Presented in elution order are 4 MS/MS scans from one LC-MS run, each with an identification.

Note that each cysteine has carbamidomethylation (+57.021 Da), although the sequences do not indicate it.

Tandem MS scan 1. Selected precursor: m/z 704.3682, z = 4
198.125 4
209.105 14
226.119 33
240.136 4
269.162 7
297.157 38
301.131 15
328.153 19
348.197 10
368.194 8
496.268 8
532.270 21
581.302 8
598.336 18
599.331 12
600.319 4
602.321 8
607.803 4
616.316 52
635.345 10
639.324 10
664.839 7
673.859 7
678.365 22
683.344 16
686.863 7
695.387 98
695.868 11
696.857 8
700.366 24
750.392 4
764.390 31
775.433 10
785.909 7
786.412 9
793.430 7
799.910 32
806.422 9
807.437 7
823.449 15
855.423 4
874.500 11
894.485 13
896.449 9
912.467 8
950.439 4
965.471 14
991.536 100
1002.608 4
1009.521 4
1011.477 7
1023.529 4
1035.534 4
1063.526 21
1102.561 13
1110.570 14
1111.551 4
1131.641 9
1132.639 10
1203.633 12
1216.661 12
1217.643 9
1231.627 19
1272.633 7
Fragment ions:
y6+ 598.34
y7+ +P 695.39
y7++ 348.20
y8+ +Q 823.45
y9+ +A 894.49
y10+ +P 991.54
y10++ 496.27
y12+ +PQ 1216.66
b2+ +HA 209.11
b5+ +HHR 639.32
b9+ 1063.53
b9++ 532.27
b11+ +PA 1231.63
b11++ 616.32
b12++ +P 664.84
b13++ +A 700.37
b14++ +Q 764.39
b15++ +A 799.91
b17++ +PQ 912.47
y6-NH3+ 581.30
y7-NH3+ 678.37
y8-NH3+ 806.42
y11-NH3+ 1102.56
y12-NH3++ 600.32
y13-H2O++ 635.35
b3-H2O+ 328.15
b11-NH3++ 607.80
a9+ 1035.53
a11+ 1203.63
internal-PQ-CO 198.13
internal-PQ 226.12
internal-APA 240.14
internal-PQA 297.16
internal-AQPA 368.19
Best candidate: HAHHRPQAQPAPAQAPQPAQPPATGPR - confident, 99%
PTMs: none | Chemical formula: C122H188N44O34 | Backbone bonds with an ion: 13 of 26

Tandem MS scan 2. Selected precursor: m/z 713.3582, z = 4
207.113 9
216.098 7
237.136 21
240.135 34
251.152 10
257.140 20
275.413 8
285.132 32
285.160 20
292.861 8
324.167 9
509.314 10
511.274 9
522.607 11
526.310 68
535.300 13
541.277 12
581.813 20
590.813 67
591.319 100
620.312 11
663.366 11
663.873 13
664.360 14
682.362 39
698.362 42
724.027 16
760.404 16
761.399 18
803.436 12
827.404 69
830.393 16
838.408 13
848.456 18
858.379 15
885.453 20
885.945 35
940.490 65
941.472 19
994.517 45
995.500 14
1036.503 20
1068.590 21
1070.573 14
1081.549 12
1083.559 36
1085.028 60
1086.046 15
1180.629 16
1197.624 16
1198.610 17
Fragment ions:
y4+ 526.31
y6+ +GD 698.36
y7+ +E 827.40
y8+ +L 940.49
y9+ +K 1068.59
y10+ +E 1197.62
y11++ +K 663.37
y18++ 1036.50
y19++ +P 1085.03
b3+ +GNL 285.16
b5+ +LH 535.30
b10+ 1081.55
b10++ 541.28
b6-H2O+ 664.36
internal-SQ 216.10
internal-LH 251.15
y11++ isotope 663.87
Best candidate: GNLLHFPSSQGEEEKEKLEGDHTIR - confident, 99%
PTMs: none | Chemical formula: C122H192N36O43 | Backbone bonds with an ion: 12 of 24

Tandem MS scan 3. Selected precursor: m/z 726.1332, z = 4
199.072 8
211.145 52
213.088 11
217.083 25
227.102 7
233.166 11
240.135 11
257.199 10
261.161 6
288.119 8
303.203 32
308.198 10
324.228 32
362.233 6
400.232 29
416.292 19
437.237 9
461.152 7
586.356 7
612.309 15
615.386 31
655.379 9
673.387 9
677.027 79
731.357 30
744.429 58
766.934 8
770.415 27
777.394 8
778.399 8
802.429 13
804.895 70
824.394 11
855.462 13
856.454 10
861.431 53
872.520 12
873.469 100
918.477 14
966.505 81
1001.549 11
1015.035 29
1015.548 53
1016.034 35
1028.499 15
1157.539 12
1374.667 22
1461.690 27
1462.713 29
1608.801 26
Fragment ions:
y3+ +GVK 303.20
y4+ +L 416.29
y6+ +AQ 615.39
y6++ 308.20
y7+ +E 744.43
y8+ +K 872.52
y9+ +E 1001.55
y12+ +DEE 1374.67
y13+ +S 1461.69
y13++ 731.36
y14+ +F 1608.80
y14++ 804.90
y15++ +L 861.43
y16+++ +L 612.31
y17++ +P 966.51
y18++ +P 1015.04
y18+++ 677.03
b2+ +KK 257.20
b5+ +ETV 586.36
b6+ +S 673.39
b7+ +E 802.43
b8+ +A 873.47
b8++ 437.24
b6-H2O+ 655.38
b8-H2O+ 855.46
b8-NH3+ 856.45
internal-SE-H2O 199.07
internal-PL 211.15
internal-SE 217.08
internal-LF-CO 233.17
internal-LF 261.16
internal-SEA 288.12
internal-PLL 324.23
internal-SDEE 461.15
Best candidate: KKETVSEAPPLLFSDEEEKEAQLGVK - confident, 99%
PTMs: none | Chemical formula: C128H209N31O45 | Backbone bonds with an ion: 17 of 25

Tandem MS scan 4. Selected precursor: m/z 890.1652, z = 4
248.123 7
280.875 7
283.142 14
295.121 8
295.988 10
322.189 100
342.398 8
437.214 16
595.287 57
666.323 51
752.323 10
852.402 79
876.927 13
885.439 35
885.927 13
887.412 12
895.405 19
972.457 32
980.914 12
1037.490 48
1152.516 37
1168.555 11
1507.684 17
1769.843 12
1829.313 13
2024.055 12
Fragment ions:
y2+ +FR 322.19
y3+ +D 437.21
y5+ +SA 595.29
y6+ +A 666.32
y7+ +W 852.40
y9+ +GQ 1037.49
y10+ +D 1152.52
b8+ 972.46
b17+ 1769.84
b17++ 885.44
b17-NH3++ 876.93
internal-PGQ 283.14
Best candidate: KDRWEEAGPPSALSSSAPGQGPEADGQWASADFR - probable, 90%
PTMs: none | Chemical formula: C153H225N45O54 | Backbone bonds with an ion: 9 of 33

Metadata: Species sampled: Homo sapiens. The proteins had been digested by trypsin. Fragmented using HCD.